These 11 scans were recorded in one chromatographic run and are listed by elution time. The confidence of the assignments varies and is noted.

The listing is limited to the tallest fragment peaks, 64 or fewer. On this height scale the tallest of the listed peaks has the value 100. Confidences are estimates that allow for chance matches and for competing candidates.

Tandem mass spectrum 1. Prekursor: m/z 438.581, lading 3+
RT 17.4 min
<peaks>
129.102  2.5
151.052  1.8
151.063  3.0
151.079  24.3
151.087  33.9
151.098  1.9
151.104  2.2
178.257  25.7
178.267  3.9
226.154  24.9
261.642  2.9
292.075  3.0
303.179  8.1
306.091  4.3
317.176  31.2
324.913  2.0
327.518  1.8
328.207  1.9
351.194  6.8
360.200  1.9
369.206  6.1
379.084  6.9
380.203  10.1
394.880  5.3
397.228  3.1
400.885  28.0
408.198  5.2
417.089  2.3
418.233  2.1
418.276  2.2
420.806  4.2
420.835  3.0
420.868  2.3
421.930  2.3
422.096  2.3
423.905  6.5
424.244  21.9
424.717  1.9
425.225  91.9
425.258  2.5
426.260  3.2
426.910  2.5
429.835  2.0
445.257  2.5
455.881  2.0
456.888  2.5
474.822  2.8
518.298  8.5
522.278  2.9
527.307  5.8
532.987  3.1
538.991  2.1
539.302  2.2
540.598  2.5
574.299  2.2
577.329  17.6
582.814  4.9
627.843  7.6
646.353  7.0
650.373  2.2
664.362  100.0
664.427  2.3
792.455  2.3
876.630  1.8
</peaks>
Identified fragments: 664.362 = y6; 425.225 = b4; 317.176 = b6-NH3(2+); 226.154 = internal PK; 577.329 = y5; 646.353 = y6-H2O; 369.206 = b7(2+); 408.198 = b4-NH3; 582.814 = b11-H2O(2+); 397.228 = a4; 261.642 = b5(2+); 522.278 = b5; 445.257 = y8(2+); 792.455 = y7; 650.373 = b6; 360.200 = b7-H2O(2+)
Putative IDs:
* RGPNPKSSRTTL (probable)

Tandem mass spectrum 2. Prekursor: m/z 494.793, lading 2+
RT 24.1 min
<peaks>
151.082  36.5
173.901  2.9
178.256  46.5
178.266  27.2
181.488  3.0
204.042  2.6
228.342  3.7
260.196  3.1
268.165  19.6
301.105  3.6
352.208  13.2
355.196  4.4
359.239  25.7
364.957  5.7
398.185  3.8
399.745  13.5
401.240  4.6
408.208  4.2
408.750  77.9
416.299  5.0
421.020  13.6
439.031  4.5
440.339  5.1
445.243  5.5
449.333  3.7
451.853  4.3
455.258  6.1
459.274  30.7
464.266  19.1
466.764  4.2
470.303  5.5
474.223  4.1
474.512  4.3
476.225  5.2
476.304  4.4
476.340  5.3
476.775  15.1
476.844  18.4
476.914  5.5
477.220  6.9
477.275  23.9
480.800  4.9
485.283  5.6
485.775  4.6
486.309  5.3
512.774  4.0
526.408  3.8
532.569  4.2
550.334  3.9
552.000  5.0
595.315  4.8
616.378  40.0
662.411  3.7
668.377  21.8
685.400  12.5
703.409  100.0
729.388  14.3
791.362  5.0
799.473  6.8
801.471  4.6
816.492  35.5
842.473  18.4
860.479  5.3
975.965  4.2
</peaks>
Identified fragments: 703.409 = y6; 408.750 = y7(2+); 616.378 = y5; 816.492 = y7; 459.274 = y8(2+); 268.165 = b3-H2O; 842.473 = b8; 729.388 = b7; 399.745 = y7-H2O(2+); 352.208 = y6(2+); 685.400 = y6-H2O; 799.473 = y7-NH3; 470.303 = y4-NH3; 416.299 = y3; 355.196 = b4-H2O; 260.196 = y2
Putative IDs:
* ATLSEARLK (secure)

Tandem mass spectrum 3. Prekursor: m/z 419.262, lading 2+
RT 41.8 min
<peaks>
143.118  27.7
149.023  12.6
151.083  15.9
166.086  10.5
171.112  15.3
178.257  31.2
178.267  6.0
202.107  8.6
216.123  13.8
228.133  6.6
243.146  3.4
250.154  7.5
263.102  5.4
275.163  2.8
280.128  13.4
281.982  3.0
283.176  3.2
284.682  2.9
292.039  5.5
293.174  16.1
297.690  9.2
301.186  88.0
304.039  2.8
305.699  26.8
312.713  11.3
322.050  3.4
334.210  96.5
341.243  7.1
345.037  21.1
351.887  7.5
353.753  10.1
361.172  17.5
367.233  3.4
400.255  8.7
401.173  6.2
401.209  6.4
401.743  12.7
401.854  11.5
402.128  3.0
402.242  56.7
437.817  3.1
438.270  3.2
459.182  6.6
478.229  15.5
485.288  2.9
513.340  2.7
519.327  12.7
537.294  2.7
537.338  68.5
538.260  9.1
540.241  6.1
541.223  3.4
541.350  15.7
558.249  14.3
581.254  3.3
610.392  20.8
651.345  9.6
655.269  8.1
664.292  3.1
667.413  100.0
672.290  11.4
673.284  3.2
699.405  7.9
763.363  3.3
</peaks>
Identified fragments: 667.413 = y7; 334.210 = y7(2+); 301.186 = y3; 537.338 = b6; 143.118 = a2; 305.699 = y6(2+); 610.392 = y6; 171.112 = b2; 519.327 = b6-H2O; 400.255 = y4; 228.133 = b3; 367.233 = internal GPLV; 438.270 = b5; 283.176 = y3-H2O; 513.340 = y5
Putative IDs:
* GLGPLVPGK (secure)

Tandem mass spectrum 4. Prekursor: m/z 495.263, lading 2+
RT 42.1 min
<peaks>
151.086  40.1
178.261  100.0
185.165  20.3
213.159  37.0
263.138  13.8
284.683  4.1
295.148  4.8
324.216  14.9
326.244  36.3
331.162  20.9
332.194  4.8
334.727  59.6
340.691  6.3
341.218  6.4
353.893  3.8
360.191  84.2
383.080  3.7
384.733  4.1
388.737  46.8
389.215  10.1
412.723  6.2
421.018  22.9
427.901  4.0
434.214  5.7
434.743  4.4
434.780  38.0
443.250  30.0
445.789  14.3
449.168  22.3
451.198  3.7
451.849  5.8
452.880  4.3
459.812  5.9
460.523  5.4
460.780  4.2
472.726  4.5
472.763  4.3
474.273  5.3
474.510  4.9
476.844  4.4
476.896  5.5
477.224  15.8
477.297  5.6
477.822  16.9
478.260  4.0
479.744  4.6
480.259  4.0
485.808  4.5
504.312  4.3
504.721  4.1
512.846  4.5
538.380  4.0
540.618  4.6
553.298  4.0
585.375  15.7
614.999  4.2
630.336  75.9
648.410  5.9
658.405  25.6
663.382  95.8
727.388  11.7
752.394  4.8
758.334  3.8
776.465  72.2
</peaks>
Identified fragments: 663.382 = b7-CH4SO; 360.191 = b3; 630.336 = b6; 776.465 = b8-CH4SO; 263.138 = y2; 727.388 = b7; 332.194 = a3
Putative IDs:
* M[Oxidation]VLAQAPIM (outside chance)

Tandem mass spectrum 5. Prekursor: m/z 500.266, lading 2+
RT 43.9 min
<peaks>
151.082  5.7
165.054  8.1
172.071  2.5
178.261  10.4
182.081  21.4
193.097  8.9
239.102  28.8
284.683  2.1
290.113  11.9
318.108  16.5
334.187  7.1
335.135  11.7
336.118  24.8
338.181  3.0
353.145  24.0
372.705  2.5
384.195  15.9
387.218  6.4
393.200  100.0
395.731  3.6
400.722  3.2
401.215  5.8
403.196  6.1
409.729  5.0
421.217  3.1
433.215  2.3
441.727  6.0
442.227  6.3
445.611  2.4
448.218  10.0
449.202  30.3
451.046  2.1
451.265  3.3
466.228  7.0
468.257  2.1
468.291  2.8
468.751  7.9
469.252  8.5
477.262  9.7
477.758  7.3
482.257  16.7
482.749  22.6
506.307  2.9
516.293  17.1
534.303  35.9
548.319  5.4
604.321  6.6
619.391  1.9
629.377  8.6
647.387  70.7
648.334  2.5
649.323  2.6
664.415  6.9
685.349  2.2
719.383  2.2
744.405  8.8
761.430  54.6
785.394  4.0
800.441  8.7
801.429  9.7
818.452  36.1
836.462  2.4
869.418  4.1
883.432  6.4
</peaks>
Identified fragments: 393.200 = y7-H2O(2+); 647.387 = b6; 761.430 = b7; 818.452 = b8; 534.303 = b5; 449.202 = y4-NH3; 239.102 = y2; 336.118 = y3-NH3; 353.145 = y3; 182.081 = y1; 516.293 = b5-H2O; 335.135 = y3-H2O; 448.218 = y4-H2O; 801.429 = b8-NH3; 744.405 = b7-NH3; 800.441 = b8-H2O; 629.377 = b6-H2O; 334.187 = b3; 466.228 = y4; 883.432 = y8-NH3; 442.227 = y8-H2O(2+) 13C; 441.727 = y8-H2O(2+); 401.215 = b8-NH3(2+); 548.319 = internal PHSII; 409.729 = b8(2+); 785.394 = y7-H2O; 451.265 = internal HSII; 400.722 = b8-H2O(2+); 421.217 = b4; 338.181 = internal HSI; 506.307 = a5; 649.323 = y6-NH3; 172.071 = internal NG; 648.334 = y6-H2O; 372.705 = b7-NH3(2+); 619.391 = a6
Putative IDs:
* VPHSIINGY (secure)

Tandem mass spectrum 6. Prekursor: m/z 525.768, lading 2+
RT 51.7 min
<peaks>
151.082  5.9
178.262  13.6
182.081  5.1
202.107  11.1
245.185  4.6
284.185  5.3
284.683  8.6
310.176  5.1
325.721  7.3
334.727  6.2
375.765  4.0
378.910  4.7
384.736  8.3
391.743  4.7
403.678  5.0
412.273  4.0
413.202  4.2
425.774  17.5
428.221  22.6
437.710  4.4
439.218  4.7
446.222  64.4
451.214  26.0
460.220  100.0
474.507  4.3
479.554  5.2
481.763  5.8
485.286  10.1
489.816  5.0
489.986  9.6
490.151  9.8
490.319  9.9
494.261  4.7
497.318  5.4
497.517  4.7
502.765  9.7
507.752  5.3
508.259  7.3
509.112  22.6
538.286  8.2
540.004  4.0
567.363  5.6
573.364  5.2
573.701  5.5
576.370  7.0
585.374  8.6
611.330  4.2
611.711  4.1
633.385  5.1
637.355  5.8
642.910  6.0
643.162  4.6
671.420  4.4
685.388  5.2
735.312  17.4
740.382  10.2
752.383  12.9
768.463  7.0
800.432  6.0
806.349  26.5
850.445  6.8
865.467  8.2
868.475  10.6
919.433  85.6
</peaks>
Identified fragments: 460.220 = b8(2+); 919.433 = b8; 806.349 = b7; 451.214 = b8-H2O(2+); 735.312 = b6; 800.432 = y7; 403.678 = b7(2+); 245.185 = y2
Putative IDs:
* SYSHIM[Oxidation]ALI (secure)
Looks chimeric with: SPIDVVEKY (2+, m/z 525.28): 182.081 = y1; 310.176 = y2; 413.202 = b4; 439.218 = y3; 538.286 = y4; 637.355 = y5; 740.382 = b7; 752.383 = y6; 865.467 = y7; 868.475 = b8

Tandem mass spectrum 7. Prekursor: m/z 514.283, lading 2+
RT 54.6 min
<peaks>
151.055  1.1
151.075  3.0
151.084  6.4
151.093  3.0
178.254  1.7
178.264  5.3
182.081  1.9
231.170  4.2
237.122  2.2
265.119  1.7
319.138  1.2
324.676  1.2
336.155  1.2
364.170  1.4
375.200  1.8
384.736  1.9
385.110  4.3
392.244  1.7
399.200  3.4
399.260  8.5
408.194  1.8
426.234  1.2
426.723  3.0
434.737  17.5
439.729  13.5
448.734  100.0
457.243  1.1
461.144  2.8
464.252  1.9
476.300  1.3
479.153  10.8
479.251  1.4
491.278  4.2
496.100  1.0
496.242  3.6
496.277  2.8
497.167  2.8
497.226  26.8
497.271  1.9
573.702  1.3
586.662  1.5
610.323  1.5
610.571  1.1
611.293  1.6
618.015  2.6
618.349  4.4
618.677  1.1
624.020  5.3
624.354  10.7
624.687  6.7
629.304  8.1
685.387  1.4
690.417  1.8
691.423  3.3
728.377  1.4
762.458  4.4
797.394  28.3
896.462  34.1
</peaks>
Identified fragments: 797.394 = b7; 399.260 = y4; 629.304 = b5; 231.170 = y2; 399.200 = b7(2+); 611.293 = b5-H2O
Putative IDs:
* [Acetyl]-M[Oxidation]PRVSAPLV (outside chance)
* SGVHTFPAVL (outside chance)

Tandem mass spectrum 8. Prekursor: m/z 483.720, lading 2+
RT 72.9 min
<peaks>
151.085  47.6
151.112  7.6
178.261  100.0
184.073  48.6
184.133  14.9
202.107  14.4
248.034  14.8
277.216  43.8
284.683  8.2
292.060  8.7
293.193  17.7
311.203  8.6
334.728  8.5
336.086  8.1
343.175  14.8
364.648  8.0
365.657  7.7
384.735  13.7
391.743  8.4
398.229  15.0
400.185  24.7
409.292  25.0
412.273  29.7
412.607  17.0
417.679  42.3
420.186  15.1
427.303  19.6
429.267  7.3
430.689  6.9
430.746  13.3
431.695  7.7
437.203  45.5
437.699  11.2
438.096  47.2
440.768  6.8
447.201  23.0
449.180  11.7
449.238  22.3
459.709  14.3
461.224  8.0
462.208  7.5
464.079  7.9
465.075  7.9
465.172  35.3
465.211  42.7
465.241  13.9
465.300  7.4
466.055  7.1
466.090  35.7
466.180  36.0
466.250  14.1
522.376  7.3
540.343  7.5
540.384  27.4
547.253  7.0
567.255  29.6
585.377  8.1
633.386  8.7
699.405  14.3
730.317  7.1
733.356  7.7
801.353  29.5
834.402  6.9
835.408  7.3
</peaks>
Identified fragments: 567.255 = b6; 801.353 = b8; 400.185 = y3; 420.186 = b5; 730.317 = b7; 547.253 = y4
Putative IDs:
* AYGGAFYAF (probable)

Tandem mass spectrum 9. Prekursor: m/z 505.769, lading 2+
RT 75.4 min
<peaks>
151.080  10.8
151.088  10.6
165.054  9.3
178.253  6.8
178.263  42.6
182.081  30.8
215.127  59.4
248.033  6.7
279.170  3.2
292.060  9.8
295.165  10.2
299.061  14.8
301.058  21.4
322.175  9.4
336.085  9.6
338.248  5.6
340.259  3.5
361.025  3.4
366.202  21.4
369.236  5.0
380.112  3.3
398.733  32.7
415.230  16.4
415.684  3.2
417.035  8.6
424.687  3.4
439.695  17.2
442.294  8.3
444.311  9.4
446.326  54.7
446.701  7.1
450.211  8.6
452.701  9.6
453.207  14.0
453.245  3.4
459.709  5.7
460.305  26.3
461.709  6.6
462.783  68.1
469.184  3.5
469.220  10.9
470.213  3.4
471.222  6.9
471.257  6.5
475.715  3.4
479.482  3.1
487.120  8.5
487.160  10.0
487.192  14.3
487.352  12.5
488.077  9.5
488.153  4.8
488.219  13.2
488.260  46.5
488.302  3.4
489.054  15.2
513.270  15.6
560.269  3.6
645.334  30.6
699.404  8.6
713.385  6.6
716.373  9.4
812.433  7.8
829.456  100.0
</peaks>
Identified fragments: 829.456 = b8; 182.081 = y1; 645.334 = b6; 366.202 = y3; 513.270 = y4; 295.165 = y2; 716.373 = b7; 812.433 = b8-NH3
Putative IDs:
* NAAQIFAIY (secure)

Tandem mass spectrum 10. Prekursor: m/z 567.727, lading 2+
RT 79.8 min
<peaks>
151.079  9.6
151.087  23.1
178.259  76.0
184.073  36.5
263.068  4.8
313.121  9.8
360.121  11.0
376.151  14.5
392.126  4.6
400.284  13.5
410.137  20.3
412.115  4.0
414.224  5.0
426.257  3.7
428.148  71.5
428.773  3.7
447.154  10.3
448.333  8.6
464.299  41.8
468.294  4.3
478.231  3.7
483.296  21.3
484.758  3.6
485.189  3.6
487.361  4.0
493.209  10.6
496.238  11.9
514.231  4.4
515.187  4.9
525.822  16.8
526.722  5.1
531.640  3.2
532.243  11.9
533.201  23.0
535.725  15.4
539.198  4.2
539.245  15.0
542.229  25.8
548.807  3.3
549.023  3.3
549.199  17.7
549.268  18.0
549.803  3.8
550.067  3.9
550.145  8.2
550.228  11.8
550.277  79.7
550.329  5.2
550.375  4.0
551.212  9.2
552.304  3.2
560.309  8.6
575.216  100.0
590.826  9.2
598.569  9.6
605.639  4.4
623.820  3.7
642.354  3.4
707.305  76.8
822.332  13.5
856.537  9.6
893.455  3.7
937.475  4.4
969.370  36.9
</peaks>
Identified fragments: 707.305 = b6; 428.148 = y3; 410.137 = y3-H2O; 535.725 = precursor-CH4SO(2+); 376.151 = b3-CH4SO; 822.332 = b7; 313.121 = y2
Putative IDs:
* [Acetyl]-M[Oxidation]SYGPLDMY (uncertain)

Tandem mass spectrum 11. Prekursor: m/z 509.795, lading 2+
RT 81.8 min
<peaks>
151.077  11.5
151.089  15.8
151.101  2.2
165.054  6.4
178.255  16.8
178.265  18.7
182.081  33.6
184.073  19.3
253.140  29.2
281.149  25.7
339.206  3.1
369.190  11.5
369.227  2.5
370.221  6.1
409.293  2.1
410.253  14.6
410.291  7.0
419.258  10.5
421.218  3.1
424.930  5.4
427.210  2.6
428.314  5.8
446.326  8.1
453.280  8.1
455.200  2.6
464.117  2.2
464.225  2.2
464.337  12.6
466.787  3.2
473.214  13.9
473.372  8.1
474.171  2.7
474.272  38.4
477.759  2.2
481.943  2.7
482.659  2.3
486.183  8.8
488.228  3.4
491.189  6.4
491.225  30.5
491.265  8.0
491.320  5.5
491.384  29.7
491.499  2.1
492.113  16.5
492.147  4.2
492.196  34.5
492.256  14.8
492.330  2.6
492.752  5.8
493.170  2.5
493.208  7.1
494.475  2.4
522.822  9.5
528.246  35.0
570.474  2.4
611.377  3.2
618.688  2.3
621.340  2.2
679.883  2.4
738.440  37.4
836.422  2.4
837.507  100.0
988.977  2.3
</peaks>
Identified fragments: 837.507 = b8; 738.440 = b7; 182.081 = y1; 281.149 = y2
Putative IDs:
* IVVTDPLVY (probable)

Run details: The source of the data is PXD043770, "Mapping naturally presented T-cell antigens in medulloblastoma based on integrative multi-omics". Organism of origin: Homo sapiens. Sample conditions: material: brain tumor tissue; clinical group: medulloblastoma; extract: HLA class I immunoprecipitation (W6/32). Was there a digestion step? No, the peptides were measured without protease treatment. Spectra from Orbitrap Fusion Lumos, fragmentation method CID.